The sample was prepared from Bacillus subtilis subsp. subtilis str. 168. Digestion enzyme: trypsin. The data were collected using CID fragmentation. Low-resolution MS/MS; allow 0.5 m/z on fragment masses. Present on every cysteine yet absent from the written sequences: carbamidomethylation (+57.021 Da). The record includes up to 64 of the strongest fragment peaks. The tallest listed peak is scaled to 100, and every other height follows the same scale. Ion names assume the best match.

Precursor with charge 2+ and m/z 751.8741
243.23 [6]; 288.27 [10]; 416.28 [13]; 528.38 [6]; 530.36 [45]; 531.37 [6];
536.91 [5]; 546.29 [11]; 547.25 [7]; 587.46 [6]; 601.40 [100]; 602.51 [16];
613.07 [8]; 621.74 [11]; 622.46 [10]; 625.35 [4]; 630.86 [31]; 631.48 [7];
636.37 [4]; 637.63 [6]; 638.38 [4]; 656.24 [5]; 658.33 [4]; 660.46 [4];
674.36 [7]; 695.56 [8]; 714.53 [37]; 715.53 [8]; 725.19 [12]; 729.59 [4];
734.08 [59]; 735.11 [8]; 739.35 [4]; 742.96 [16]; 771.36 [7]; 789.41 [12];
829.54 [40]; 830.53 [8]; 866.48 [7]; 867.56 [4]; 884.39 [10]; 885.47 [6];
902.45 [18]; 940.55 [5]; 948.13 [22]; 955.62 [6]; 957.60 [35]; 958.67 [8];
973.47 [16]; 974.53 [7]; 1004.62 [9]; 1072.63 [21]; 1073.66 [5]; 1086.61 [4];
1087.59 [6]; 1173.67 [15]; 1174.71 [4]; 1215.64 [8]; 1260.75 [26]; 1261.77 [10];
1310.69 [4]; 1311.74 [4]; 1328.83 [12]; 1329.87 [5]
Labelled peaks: {"601.40": "y(5)", "530.36": "y(4)", "829.54": "y(7)", "714.53": "y(6)", "957.60": "y(8)", "630.86": "y(11)^2+", "1260.75": "y(11)", "1072.63": "y(9)", "902.45": "b(8)", "602.51": "y(5) isotope", "973.47": "b(9)", "742.96": "prec-H2O^2+", "1173.67": "y(10)", "416.28": "y(3)", "1328.83": "b(12)", "789.41": "b(7)", "546.29": "b(5)", "288.27": "y(2)", "1261.77": "y(11) isotope", "884.39": "b(8)-H2O", "830.53": "y(7) isotope", "958.67": "y(8) isotope", "695.56": "y(12)^2+", "715.53": "y(6) isotope", "1215.64": "b(11)", "674.36": "b(6)", "771.36": "b(7)-H2O", "974.53": "b(9) isotope", "955.62": "b(9)-H2O", "243.23": "b(2)", "528.38": "b(5)-H2O", "1087.59": "b(10)", "531.37": "y(4) isotope", "587.46": "y(10)^2+", "940.55": "y(8)-NH3", "536.91": "y(9)^2+", "1329.87": "b(12) isotope", "1073.66": "y(9) isotope", "1310.69": "b(12)-H2O", "1311.74": "b(12)-NH3", "1174.71": "y(10) isotope"}
Top hit: LESTDQDIANQIR
ID confidence: 99%
Molecular formula: C61H103N19O25 | Precursor mass error: -2.4 ppm | Matched intensity: 74% | From protein: Protein YukE (yukE, C0SP85) | Residues: 84-96 | Organism: Bacillus subtilis | Neutral mass: 1501.734 Da | Peptide ends: one end was not made by the enzyme | Stretches of unproven order: none